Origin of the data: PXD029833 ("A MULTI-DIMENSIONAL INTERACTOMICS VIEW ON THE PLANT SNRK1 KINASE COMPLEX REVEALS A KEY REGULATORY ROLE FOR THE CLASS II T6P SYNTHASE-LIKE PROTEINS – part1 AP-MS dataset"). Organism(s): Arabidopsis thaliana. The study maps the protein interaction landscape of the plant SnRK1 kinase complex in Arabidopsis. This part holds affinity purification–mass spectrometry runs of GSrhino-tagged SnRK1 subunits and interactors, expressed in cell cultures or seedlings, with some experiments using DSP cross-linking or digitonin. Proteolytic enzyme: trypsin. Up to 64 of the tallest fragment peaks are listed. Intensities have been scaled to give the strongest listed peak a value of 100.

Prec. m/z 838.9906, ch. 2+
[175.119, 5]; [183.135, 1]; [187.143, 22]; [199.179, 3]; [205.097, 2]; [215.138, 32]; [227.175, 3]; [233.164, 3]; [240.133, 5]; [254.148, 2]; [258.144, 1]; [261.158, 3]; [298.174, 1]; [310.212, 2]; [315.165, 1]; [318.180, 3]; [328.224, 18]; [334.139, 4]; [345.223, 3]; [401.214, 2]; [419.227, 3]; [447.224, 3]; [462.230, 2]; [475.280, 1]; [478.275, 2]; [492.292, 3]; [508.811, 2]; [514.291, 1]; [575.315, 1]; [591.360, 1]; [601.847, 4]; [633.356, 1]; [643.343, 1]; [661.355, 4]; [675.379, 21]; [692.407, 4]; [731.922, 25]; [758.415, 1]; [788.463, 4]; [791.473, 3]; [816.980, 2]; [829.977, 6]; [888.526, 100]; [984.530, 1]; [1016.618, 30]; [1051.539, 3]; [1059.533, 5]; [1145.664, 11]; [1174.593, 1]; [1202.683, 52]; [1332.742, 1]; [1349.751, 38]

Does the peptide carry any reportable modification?
No, there is none to report.

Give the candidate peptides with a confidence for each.
TLLFGEKPVTVFGIR
How sure: 0.99

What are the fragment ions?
{"175.119": "y1", "187.143": "a2", "199.179": "internal-LL-CO", "205.097": "internal-FG", "215.138": "b2", "227.175": "internal-LL", "233.164": "internal-LF-CO", "240.133": "internal-EK-H2O", "258.144": "internal-EK", "261.158": "internal-LF", "298.174": "internal-PVT", "310.212": "b3-H2O", "315.165": "internal-GEK", "318.180": "internal-LFG", "328.224": "b3", "334.139": "internal-FGE", "345.223": "y3", "447.224": "internal-LFGE", "462.230": "internal-FGEK", "492.292": "y4", "508.811": "y9²⁺", "591.360": "y5", "601.847": "y11²⁺", "633.356": "a6", "643.343": "b6-H2O", "661.355": "b6", "675.379": "y12²⁺", "692.407": "y6", "731.922": "y13²⁺", "788.463": "y14²⁺", "791.473": "y7", "829.977": "precursor-H2O²⁺", "888.526": "y8", "1016.618": "y9", "1145.664": "y10", "1202.683": "y11", "1332.742": "b12", "1349.751": "y12"}

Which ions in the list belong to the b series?
b2, b3, b6 and b12.